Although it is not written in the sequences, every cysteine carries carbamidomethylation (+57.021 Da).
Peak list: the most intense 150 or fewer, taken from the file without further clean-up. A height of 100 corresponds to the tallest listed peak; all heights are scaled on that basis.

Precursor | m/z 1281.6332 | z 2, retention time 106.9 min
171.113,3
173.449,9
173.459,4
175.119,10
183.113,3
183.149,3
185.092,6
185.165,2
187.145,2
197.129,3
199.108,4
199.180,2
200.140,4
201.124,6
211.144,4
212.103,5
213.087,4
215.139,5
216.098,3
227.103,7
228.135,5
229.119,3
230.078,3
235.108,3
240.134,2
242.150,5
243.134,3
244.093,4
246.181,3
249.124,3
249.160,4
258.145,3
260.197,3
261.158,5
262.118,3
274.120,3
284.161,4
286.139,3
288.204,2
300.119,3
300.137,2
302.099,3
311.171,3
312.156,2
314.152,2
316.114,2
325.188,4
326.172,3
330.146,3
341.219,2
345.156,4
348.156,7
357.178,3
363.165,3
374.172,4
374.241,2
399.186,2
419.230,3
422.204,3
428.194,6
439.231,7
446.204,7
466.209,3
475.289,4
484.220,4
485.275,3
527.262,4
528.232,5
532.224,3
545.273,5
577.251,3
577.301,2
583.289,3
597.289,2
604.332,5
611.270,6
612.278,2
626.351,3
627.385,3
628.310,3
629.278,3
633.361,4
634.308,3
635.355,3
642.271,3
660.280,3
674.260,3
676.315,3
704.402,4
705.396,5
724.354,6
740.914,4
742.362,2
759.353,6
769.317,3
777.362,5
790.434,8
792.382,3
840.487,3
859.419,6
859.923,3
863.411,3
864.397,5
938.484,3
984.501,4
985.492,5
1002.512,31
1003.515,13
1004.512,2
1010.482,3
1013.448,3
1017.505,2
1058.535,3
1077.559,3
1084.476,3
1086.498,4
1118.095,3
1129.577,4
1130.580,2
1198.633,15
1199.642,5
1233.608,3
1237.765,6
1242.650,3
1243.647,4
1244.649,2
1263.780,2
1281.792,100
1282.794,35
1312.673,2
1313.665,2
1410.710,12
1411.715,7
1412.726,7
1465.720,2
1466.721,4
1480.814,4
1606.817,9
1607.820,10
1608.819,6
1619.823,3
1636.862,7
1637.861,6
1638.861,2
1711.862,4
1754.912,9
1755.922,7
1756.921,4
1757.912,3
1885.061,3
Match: GGFTTVMTMPNLNPVPDSVETLNK, probability 0.90
Modifications: none | Molecular formula: C111H180N28O37S2 | Mass error: +0.5 ppm | Explained intensity: 24% | From protein: Dihydroorotase (pyrC, Q8RG88) | Location: 80-103 | Measured neutral mass: 2561.252 Da
Peak assignments:
261.16: y2
374.24: y3
475.29: y4
604.33: y5
790.43: y7
1002.51: y9
1198.63: y11
1312.67: y12
1636.86: y15
262.12: b3
363.17: b4
984.50: y9-H2O
985.49: y9-NH3
1619.82: y15-NH3
345.16: b4-H2O
446.20: b5-H2O
545.27: b6-H2O
676.32: b7-H2O
777.36: b8-H2O
300.12: internal PDS
311.17: internal NPV
312.16: internal VPD
325.19: internal PNL
330.15: internal TMP
399.19: internal VPDS
439.23: internal PNLN
528.23: internal PDSVE
629.28: internal PDSVET
635.36: internal PNLNPV
1003.52: y9 isotope
1004.51: y9 2nd isotope
1199.64: y11 isotope
1637.86: y15 isotope
1638.86: y15 2nd isotope

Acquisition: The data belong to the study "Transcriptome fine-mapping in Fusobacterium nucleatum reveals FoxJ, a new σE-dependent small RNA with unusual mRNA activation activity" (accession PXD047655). Sample origin: Fusobacterium nucleatum subsp. nucleatum ATCC 23726. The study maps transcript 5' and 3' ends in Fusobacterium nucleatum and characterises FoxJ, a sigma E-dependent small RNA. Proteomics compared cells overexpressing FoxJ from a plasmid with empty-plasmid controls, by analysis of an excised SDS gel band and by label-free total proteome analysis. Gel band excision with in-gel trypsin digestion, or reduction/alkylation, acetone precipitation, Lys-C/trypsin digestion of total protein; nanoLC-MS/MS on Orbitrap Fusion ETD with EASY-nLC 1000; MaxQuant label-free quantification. Recorded for this sample: strain: ATCC 23726; material: cells; genome: NZ_CP028109.1. Proteolysis: trypsin. Instrument: Orbitrap Fusion (fragmentation by HCD).